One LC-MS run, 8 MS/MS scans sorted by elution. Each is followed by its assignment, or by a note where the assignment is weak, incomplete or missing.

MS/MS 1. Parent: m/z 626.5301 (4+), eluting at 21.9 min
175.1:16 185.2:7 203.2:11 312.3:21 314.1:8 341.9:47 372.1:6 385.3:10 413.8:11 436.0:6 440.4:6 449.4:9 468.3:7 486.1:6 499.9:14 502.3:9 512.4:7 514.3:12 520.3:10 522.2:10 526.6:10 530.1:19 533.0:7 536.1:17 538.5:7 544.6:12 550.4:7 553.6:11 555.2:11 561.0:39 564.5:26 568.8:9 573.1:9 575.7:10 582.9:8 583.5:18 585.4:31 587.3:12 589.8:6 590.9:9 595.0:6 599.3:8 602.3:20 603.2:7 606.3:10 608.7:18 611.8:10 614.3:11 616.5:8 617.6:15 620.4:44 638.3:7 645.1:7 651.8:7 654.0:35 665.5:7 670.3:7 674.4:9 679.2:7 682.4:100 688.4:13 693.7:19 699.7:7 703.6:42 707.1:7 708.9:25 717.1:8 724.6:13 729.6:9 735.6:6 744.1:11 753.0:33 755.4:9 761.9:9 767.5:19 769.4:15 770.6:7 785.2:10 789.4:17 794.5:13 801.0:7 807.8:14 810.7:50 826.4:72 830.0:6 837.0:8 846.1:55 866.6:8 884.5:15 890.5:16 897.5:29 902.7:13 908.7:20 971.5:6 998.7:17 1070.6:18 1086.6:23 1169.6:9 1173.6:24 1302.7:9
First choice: TTEDAERSPVSSDETAGSPASDHR as its M+1 isotope
Posterior probability: 99%
Bond coverage: 14 of 23
Peak identities:
y1 175.1
b2-H2O 185.2
b2 203.2
y2 312.3
y6(2+) 341.9
y7(2+) 385.3
y8(2+) 413.8
y9(2+) 449.4
y4 514.3
y11(2+) 564.5
y5 585.4
b11(2+) 587.3
y13(2+) 665.5
y6 682.4
b13(2+) 688.4
y14(2+) 708.9
b14(2+) 753.0
y7 769.4
b15-H2O(2+) 794.5
y8 826.4
b16-H2O(2+) 830.0
b8 890.5
y9 897.5
y10 998.7
b11 1173.6

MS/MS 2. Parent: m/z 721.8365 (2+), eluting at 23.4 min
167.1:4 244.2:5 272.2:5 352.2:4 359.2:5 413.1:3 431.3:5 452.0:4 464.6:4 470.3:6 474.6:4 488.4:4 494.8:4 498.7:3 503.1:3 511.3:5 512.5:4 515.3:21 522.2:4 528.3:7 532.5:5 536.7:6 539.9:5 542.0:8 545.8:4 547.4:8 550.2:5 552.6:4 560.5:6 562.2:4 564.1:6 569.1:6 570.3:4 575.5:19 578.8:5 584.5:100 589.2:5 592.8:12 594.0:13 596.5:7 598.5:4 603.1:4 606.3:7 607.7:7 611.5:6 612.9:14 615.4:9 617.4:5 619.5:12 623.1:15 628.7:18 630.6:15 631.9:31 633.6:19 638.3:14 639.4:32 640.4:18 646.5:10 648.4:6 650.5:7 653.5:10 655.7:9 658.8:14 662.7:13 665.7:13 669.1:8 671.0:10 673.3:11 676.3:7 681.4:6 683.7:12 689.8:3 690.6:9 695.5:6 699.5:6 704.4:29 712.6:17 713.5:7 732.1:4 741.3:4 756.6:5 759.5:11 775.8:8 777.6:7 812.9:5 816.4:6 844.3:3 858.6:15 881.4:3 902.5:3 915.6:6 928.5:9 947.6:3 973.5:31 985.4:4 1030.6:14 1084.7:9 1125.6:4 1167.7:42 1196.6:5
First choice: FQH[Carbamidomethyl]DVEDGVSPR
Posterior probability: 45%
Alternatives: FQHDVE[Carbamidomethyl]DGVSPR (20%)
Positional isomers that this scan does not fully resolve.
Peak identities, taking the likeliest candidate:
y2 272.2
b3 470.3
y5 515.3
y10-H2O(2+) 575.5
y10(2+) 584.5
y6 630.6
y11-H2O(2+) 639.4
y7 759.5
y8 858.6
b7 928.5
y9 973.5
b8 985.4
b9 1084.7
y10 1167.7

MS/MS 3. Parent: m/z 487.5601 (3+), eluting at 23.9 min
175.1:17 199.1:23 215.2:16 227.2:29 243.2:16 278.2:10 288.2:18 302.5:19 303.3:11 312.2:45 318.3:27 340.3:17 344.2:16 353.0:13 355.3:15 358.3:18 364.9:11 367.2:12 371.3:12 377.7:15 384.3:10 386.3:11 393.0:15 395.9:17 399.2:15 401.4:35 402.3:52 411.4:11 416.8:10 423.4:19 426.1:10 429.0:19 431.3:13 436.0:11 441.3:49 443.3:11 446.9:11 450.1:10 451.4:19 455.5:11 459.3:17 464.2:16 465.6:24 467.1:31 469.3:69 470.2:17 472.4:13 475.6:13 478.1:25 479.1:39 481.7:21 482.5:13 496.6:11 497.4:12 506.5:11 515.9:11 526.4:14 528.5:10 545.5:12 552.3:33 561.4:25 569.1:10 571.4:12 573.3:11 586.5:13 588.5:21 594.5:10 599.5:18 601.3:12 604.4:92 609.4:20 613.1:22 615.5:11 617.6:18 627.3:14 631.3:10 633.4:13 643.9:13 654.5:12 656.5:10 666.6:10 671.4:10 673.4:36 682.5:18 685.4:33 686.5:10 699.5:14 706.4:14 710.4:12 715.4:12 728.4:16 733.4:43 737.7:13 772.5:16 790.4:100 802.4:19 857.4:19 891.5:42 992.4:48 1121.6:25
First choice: PELETTGEYEHR
Posterior probability: 99%
Error: +0.4 ppm
Bond coverage: 11 of 11
Cleavage: one end was not made by the enzyme
Peak identities:
y1 175.1
a2 199.1
b2 227.2
y2 312.2
b3 340.3
b7(2+) 364.9
y6(2+) 395.9
y3 441.3
b4 469.3
b4 isotope 470.2
b5-H2O or y9-H2O(2+) 552.3
y9(2+) 561.4
y4 604.4
b11(2+) 643.9
b6 671.4
y11(2+) 682.5
y5-H2O 715.4
b7 728.4
y5 733.4
y6 790.4
b8 857.4
y7 891.5
y8 992.4
y9 1121.6

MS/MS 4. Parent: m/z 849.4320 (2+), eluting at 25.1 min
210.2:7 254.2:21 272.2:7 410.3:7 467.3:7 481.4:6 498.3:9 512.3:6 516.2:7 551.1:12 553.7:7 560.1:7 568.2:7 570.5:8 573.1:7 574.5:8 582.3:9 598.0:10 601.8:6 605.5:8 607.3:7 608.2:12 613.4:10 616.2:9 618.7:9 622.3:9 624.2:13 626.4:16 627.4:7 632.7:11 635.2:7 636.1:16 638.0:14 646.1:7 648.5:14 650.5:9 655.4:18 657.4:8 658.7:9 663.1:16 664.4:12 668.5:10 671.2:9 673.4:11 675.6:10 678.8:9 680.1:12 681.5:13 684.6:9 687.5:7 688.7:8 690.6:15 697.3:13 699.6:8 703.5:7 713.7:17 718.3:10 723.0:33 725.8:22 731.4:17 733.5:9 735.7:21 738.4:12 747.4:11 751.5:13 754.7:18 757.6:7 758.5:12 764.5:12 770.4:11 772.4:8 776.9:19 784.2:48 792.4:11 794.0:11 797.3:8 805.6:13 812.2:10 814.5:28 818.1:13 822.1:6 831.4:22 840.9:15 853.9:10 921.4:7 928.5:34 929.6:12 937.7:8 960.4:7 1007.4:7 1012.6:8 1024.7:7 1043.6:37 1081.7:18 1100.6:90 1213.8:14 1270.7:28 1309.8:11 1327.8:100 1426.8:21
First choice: ATVVGGIGN[Deamidated]NSTGAHSVR
Posterior probability: 75%
Alternatives: ATVVGGIGNN[Deamidated]STGAHSVR (25%)
Positional isomers that this scan does not fully resolve.
Peak identities, taking the likeliest candidate:
b3-H2O 254.2
b3 272.2
b5-H2O 410.3
b6-H2O 467.3
y4-NH3 481.4
y4 498.3
y11(2+) 551.1
a7 570.5
y12(2+) 607.3
y6 626.4
y13(2+) 636.1
b8 655.4
y14(2+) 664.4
b9 770.4
y8 814.5
y9 928.5
y9 isotope 929.6
y10 1043.6
y11 1100.6
y13 1270.7
y14 1327.8
y15 1426.8

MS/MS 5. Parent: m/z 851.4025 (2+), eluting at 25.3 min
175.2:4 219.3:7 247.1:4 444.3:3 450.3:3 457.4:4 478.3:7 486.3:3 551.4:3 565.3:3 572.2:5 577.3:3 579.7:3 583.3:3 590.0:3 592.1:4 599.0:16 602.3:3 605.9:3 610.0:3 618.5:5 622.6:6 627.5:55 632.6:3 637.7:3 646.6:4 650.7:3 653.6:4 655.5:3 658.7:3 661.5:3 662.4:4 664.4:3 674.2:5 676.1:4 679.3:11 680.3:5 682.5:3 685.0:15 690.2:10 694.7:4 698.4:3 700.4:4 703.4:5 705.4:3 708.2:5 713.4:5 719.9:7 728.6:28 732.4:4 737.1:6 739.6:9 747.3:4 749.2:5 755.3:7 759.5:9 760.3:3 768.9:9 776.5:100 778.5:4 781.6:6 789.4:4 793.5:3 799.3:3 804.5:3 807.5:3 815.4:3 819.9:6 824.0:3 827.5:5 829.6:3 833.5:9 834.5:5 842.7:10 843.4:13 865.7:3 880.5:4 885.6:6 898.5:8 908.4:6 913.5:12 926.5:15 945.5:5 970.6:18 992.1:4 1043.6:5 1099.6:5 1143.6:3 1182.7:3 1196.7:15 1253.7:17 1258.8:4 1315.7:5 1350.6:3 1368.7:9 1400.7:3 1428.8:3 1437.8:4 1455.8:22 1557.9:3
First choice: FVSN[Deamidated]GPEGHPGANYVR
Posterior probability: 99%
Error: -0.1 ppm
Bond coverage: 11 of 15
Peak identities:
y1 175.2
a2 219.3
b2 247.1
a5 478.3
y4 551.4
y11(2+) 599.0
y12(2+) 627.5
y6-H2O 661.5
y6-NH3 662.4
y6 679.3
y6 isotope 680.3
y13(2+) 685.0
y14(2+) 728.6
b7 732.4
y7-NH3 759.5
y7-NH3 isotope 760.3
y15-H2O(2+) 768.9
y7 776.5
b8 789.4
prec-H2O(2+) 842.7
prec-NH3(2+) 843.4
a9 898.5
b9-H2O 908.4
y8 913.5
b9 926.5
y9 970.6
y10 1099.6
y11 1196.7
y12 1253.7
y13-H2O 1350.6
y13 1368.7
a14 1400.7
y14-H2O 1437.8
y14 1455.8

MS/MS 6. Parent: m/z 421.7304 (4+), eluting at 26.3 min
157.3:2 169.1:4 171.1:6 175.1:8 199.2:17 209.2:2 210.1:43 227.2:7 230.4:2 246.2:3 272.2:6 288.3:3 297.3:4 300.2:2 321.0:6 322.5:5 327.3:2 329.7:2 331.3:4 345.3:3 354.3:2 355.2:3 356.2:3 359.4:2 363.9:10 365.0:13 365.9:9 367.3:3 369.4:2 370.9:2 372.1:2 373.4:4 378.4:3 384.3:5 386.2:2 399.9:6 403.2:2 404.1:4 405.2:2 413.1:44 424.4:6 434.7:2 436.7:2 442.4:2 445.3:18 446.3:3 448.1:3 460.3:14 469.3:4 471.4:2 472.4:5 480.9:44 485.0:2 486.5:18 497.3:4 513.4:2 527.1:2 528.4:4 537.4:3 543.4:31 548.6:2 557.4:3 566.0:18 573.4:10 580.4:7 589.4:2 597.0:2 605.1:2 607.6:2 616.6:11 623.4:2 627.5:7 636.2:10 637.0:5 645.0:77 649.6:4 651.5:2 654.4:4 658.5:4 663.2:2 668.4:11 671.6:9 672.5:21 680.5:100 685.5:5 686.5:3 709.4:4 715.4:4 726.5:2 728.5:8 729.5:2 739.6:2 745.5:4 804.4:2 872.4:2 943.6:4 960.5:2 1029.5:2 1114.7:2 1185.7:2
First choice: LIPAGTGLAYHEERR as its M+1 isotope
Posterior probability: 99%
Bond coverage: 13 of 14
Peak identities:
y1 175.1
a2 199.2
b2 227.2
y2 331.3
y5(2+) 363.9
y6(2+) 445.3
y3 460.3
y7(2+) 480.9
y13(3+) 486.5
y8(2+) 537.4
y9(2+) 566.0
y4 589.4
y10(2+) 616.6
y11-H2O(2+) or y11-NH3(2+) 636.2
y11(2+) 645.0
y12-H2O(2+) 671.6
y12(2+) 680.5
y7 960.5

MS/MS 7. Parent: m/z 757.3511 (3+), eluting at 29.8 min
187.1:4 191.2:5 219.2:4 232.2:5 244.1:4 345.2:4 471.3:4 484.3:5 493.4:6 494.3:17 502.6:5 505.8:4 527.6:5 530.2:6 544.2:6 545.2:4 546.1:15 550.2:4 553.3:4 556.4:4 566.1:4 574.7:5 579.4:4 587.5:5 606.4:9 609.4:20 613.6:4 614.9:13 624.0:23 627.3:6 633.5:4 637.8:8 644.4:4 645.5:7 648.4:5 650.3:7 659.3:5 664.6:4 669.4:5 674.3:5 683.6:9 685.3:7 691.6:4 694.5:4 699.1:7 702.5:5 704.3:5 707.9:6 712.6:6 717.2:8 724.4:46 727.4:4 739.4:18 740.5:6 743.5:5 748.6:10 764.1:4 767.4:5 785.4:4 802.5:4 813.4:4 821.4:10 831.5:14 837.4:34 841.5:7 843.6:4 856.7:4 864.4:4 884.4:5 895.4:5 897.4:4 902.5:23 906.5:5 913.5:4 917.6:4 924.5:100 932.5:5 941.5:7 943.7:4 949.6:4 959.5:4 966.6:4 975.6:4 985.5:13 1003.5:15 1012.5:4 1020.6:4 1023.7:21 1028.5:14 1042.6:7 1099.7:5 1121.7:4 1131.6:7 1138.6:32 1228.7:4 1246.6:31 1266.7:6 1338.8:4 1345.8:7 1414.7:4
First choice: FASTHTGEATQN[Deamidated]VSLDDYVGR as its M+1 isotope
Posterior probability: 90%
Bond coverage: 14 of 20
Peak identities:
a2 191.2
b2 219.2
y2 232.2
y4 494.3
b5 544.2
y5 609.4
b12-H2O(2+) 614.9
b12(2+) 624.0
b6-H2O 627.3
b7 702.5
b14(2+) 717.2
y6 724.4
b8 831.5
y7 837.4
b9-H2O 884.4
b9 902.5
y8-H2O 906.5
y8 924.5
b10-H2O 985.5
b10 1003.5
y9 1023.7
b11 1131.6
y10 1138.6
b12 1246.6
y11 1266.7
b13 1345.8
b14-H2O 1414.7

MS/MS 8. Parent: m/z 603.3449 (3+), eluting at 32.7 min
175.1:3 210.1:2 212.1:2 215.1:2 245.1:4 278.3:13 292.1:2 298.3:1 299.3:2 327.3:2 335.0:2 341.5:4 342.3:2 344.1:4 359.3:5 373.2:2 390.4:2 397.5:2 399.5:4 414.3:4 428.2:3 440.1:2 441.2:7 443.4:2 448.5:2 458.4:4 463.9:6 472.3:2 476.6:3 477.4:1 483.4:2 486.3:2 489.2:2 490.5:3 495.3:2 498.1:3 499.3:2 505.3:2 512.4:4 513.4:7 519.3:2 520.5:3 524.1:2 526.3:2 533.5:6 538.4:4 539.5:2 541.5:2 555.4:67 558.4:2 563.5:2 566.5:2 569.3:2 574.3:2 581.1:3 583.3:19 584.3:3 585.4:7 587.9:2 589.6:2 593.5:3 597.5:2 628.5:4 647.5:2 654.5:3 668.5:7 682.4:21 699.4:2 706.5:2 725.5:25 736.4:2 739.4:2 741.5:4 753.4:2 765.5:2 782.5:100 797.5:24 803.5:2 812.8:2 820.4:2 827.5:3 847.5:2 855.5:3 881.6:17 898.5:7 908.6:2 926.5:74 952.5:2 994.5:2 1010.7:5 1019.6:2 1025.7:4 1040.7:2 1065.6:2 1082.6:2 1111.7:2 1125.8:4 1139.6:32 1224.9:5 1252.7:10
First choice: GRVQAAVDEVGGLPVIAR as its M+1 isotope
Posterior probability: 99%
Bond coverage: 12 of 17
Peak identities:
y1 175.1
y5(2+) 278.3
y3 359.3
y4 458.4
b9(2+) 463.9
b5-NH3 495.3
b5 512.4
b10(2+) 513.4
y5-NH3 538.4
y5 555.4
b6 583.3
b6 isotope 584.3
a7 654.5
y6 668.5
b7 682.4
y7 725.5
y8 782.5
b8 797.5
y9 881.6
b9 926.5
y10 1010.7
b10 1025.7
b11 1082.6
y11 1125.8
b12 1139.6
y12 1224.9
b13 1252.7

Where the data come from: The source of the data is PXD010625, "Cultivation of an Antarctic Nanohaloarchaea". Conditions of this sample: run type: fraction series; organism: Candidatus Nanohaloarchaeum antarcticus with Halorubrum lacusprofundi (enrichment co-culture); material: cells (whole cell protein extract); extract: SDS-PAGE gel slice, in-gel trypsin digest; fraction: gel slice 175-315 kDa. The proteins were cleaved with trypsin. Analysis was carried out on Orbitrap Fusion Lumos. Fragment m/z values are accurate only to about 0.5.